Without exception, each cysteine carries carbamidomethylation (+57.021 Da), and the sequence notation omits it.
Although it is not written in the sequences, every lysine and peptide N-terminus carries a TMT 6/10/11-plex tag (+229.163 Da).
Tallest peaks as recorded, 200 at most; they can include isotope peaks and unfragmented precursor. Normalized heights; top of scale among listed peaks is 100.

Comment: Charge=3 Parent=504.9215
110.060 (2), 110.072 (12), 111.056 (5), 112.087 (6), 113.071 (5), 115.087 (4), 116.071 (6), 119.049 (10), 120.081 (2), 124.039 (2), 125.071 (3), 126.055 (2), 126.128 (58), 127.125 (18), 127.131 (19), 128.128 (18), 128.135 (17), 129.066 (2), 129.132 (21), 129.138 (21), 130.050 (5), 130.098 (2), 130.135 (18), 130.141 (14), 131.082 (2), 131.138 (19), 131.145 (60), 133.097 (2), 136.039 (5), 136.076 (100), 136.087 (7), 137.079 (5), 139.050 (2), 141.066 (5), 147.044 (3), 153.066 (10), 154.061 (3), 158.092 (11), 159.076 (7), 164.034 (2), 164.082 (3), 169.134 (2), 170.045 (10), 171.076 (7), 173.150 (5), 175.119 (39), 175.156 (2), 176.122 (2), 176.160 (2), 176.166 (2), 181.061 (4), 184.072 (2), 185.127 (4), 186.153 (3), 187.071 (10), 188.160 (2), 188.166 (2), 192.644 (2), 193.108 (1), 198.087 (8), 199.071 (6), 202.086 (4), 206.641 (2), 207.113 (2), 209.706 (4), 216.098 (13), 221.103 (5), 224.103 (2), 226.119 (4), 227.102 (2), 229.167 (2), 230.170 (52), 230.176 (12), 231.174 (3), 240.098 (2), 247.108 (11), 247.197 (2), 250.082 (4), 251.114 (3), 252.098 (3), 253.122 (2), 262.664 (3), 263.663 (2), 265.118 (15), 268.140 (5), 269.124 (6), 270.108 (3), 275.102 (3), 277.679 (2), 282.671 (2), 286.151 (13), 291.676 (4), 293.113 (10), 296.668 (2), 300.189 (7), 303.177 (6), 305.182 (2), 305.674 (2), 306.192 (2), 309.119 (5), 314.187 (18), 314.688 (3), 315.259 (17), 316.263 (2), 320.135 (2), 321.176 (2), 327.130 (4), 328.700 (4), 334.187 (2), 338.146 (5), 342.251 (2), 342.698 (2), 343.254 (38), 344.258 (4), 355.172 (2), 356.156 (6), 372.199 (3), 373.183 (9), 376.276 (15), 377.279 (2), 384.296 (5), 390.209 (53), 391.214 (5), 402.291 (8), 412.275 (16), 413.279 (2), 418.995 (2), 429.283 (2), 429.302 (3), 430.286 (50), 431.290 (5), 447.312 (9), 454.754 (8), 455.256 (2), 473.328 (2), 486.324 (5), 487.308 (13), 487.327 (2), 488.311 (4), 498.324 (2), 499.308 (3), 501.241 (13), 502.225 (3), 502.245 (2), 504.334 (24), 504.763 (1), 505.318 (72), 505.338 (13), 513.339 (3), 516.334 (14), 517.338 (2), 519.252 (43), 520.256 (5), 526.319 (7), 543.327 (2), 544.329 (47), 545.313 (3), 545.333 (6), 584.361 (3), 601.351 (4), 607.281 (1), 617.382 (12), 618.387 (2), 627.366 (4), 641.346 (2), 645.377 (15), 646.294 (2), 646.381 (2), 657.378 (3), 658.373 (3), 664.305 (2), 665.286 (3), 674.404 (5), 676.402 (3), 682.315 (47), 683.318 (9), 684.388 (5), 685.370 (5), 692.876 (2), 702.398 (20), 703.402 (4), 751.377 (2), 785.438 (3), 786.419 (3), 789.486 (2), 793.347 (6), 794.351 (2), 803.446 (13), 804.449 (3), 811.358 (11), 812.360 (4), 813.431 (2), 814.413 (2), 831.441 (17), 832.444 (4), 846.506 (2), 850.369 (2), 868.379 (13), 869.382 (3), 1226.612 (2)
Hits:
* LSNTGEYESQR (confidence 99%)
Chemical formula: C60[13C]4H102N17[15N]O24 | Precursor mass error: +0.5 ppm | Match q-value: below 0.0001 | Neutral mass: 1511.743 Da | Residues the ladder does not order: none
Matched peaks: 112.087: immonium R-NH3 | 126.128: reporter ion | 127.125: reporter ion | 127.131: reporter ion | 128.128: reporter ion | 128.135: reporter ion | 129.132: reporter ion | 129.138: reporter ion | 130.135: reporter ion | 130.141: reporter ion | 131.082: internal TG-CO | 131.138: reporter ion | 131.145: reporter ion | 136.076: immonium Y | 137.079: immonium Y 13C | 141.066: internal TG-H2O | 158.092: y1-NH3 | 159.076: internal TG | 175.119: y1 | 176.122: y1 13C | 187.071: internal GE | 198.087: internal NT-H2O | 216.098: internal NT | 230.170: cleaved tag | 231.174: cleaved tag 13C | 265.118: internal EY-CO | 275.102: internal EY-H2O | 286.151: y2-NH3 | 293.113: internal EY | 303.177: y2 | 315.259: a1 | 316.263: a1 13C | 343.254: b1 | 344.258: b1 13C | 372.199: y3-H2O | 373.183: y3-NH3 | 390.209: y3 | 391.214: y3 13C | 402.291: a2 | 412.275: b2-H2O | 413.279: b2-H2O 13C | 430.286: b2 | 431.290: b2 13C | 501.241: y4-H2O | 502.225: y4-NH3 | 502.245: y4-H2O 13C | 516.334: a3 | 517.338: a3 13C | 519.252: y4 | 520.256: y4 13C | 526.319: b3-H2O | 544.329: b3 | 545.333: b3 13C | 617.382: a4 | 618.387: a4 13C | 627.366: b4-H2O | 645.377: b4 | 646.381: b4 13C | 664.305: y5-H2O | 665.286: y5-NH3 | 674.404: a5 | 682.315: y5 | 683.318: y5 13C | 684.388: b5-H2O | 685.370: b5-NH3 | 702.398: b5 | 703.402: b5 13C | 793.347: y6-H2O | 794.351: y6-H2O 13C | 803.446: a6 | 804.449: a6 13C | 811.358: y6 | 812.360: y6 13C | 813.431: b6-H2O | 814.413: b6-NH3 | 831.441: b6 | 832.444: b6 13C | 850.369: y7-H2O | 868.379: y7 | 869.382: y7 13C

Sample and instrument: Species sampled: Homo sapiens. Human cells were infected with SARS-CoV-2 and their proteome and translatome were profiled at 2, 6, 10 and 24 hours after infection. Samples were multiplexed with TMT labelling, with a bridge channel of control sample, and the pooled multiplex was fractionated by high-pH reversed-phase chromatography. Sample details: run type: fraction series; material: cells; fraction: 2. The peptides come from proteins digested with trypsin. The measurements used Q Exactive HF as the mass spectrometer and HCD for fragmentation.